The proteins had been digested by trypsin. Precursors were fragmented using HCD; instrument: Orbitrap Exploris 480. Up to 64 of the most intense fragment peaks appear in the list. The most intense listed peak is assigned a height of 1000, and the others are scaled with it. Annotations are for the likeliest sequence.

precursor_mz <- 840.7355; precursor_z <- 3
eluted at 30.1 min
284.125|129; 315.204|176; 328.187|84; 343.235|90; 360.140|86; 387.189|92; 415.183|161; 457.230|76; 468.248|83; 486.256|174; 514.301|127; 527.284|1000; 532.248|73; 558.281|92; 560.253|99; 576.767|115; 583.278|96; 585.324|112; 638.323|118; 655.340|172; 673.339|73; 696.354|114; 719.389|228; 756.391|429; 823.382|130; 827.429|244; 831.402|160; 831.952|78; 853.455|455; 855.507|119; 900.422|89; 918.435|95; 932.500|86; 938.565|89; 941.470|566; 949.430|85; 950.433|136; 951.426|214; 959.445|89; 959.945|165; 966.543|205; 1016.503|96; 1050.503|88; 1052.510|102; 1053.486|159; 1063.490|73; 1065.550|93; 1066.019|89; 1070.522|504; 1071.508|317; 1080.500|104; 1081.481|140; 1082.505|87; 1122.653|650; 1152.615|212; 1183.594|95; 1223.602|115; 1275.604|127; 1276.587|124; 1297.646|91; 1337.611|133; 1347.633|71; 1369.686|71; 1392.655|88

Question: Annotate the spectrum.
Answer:
m/z 315.204: y(3)
m/z 527.284: y(5)
m/z 655.340: y(6)
m/z 756.391: y(7)
m/z 827.429: y(8)
m/z 941.470: y(9)
m/z 1070.522: y(10)
m/z 1183.594: y(11)
m/z 1297.646: y(12)
m/z 486.256: b(5)
m/z 585.324: b(6)
m/z 831.402: b(8)
m/z 918.435: b(9)
m/z 1081.481: b(10)
m/z 1337.611: b(13)
m/z 638.323: y(6)-NH3
m/z 1052.510: y(10)-H2O
m/z 1053.486: y(10)-NH3
m/z 959.445: y(18)-H2O²⁺
m/z 959.945: y(18)-NH3²⁺
m/z 468.248: b(5)-H2O
m/z 900.422: b(9)-H2O
m/z 1063.490: b(10)-H2O
m/z 284.125: internal-PDA
m/z 328.187: internal-LDV
m/z 387.189: internal-TGLD

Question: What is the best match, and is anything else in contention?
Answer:
1) VTGLDVN(deam)MSYAANLENATQPDAPK (confidence 95%)

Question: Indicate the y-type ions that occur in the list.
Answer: y3, y5, y6, y7, y8, y9, y10, y11 and y12.

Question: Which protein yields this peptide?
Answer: Pyruvate dehydrogenase complex, E1 component, pyruvate dehydrogenase, beta subunit (pdhB, Q1D8Y7), residues 291 to 314.

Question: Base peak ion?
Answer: Assignment for m/z 527.284: y(5), i.e. the last 5 residues (PDAPK), charge 1+.